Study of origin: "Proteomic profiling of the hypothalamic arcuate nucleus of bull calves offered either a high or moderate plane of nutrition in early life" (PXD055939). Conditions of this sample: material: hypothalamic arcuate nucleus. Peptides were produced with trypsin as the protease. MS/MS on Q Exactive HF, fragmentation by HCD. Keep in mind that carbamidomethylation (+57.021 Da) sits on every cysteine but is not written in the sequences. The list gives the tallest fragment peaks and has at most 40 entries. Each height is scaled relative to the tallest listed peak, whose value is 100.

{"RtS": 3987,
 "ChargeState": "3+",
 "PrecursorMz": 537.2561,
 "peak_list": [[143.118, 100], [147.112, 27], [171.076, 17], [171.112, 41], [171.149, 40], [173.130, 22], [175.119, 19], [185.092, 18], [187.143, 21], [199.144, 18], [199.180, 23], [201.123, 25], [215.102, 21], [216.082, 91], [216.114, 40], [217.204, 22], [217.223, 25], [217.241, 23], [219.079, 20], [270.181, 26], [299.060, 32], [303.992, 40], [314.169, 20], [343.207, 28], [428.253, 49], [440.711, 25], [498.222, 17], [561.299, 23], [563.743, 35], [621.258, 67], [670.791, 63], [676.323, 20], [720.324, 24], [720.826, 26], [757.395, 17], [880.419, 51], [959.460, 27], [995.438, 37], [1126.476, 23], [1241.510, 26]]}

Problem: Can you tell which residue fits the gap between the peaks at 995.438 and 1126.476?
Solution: For a gap of 131.038, the match is methionine (M), with residue mass 131.040.

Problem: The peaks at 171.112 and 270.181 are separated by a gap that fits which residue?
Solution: Difference 99.069, in line with valine (V) (residue mass 99.068).

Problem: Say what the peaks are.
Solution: 143.118: a2 | 621.258: y10²⁺ | 670.791: y11²⁺ | 880.419: y7 | 171.112: b2 | 171.149: internal VV-CO | 995.438: y8 | 563.743: y9²⁺ | 147.112: y1 | 1241.510: y10 | 270.181: b3 | 720.826: y12²⁺ M+1 | 440.711: y7²⁺ | 720.324: y12²⁺ | 561.299: y4 | 1126.476: y9 | 215.102: internal VD | 314.169: internal VVD | 676.323: y5 | 199.144: internal VV | 498.222: y8²⁺

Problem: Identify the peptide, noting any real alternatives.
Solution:
* GLVVDMDGFDEERK [99%]

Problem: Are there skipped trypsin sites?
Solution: 1 found, after R13.

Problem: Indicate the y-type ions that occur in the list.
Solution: y1, y4, y5, y7, y8, y9, y10, y11 and y12.

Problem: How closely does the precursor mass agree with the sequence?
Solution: Referenced to the computed m/z of 537.2557, the error is +0.7 ppm.